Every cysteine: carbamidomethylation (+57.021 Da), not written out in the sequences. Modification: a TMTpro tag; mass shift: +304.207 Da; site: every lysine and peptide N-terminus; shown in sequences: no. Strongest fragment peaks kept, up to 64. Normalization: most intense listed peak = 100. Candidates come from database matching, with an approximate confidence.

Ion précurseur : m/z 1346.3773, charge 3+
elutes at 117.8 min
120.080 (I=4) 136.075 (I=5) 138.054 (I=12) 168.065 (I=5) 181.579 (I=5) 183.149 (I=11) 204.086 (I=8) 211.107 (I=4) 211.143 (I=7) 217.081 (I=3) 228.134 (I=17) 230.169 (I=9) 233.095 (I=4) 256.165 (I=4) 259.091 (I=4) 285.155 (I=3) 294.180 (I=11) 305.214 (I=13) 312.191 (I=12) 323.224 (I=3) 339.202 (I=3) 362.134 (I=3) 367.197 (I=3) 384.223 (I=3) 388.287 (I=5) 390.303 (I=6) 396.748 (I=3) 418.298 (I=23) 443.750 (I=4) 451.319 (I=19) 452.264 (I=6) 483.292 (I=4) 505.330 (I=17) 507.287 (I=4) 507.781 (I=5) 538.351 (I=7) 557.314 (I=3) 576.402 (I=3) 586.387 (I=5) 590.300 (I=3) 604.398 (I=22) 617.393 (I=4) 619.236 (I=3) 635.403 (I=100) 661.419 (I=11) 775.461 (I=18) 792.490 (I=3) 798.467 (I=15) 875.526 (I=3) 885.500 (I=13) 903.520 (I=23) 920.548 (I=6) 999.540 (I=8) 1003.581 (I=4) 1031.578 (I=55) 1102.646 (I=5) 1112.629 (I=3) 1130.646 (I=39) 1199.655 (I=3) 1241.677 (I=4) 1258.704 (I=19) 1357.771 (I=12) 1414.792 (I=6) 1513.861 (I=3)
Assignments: 451.319 y1, 538.351 y2, 635.403 y3, 798.467 y4, 885.500 y5, 999.540 y6, 1112.629 y7, 1199.655 y8, 418.298 b1, 505.330 b2, 604.398 b3, 661.419 b4, 775.461 b5, 903.520 b6, 1031.578 b7, 1130.646 b8, 1258.704 b9, 1357.771 b10, 1414.792 b11, 1513.861 b12, 617.393 y3-18, 586.387 b3-18, 1241.677 b9-17, 390.303 a1, 576.402 a3, 875.526 a6, 1003.581 a7, 1102.646 a8, 183.149 int. PI-28, 211.143 int. PI, 217.081 int. SE, 228.134 int. QV, 233.095 int. TM, 256.165 int. VGV, 259.091 int. EE, 285.155 int. QVG, 294.180 int. PIT-18, 312.191 int. PIT, 384.223 int. VQVG, 590.300 int. PITMF, 120.080 imm F, 136.075 imm Y, 305.214 intact tag
Plausible peptides:
* LSVGNQQVQVGVVQYSEEPITMFSLNSYPSK: near certain, 99%
Monoisotopic mass: 4036.1113 Da | Precursor mass error: -0.3 ppm | Matched intensity: 85% | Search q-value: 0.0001 | Protein: Collagen alpha-3(VI) chain (Col6a3, E9PWQ3)

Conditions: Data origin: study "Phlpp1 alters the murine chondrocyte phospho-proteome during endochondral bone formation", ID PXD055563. Sample organism: Mus musculus. Sample conditions: material: chondrocytes; extract: total protein (unenriched); fraction: 12. Proteins were proteolysed with trypsin. The data come from Orbitrap Fusion Lumos.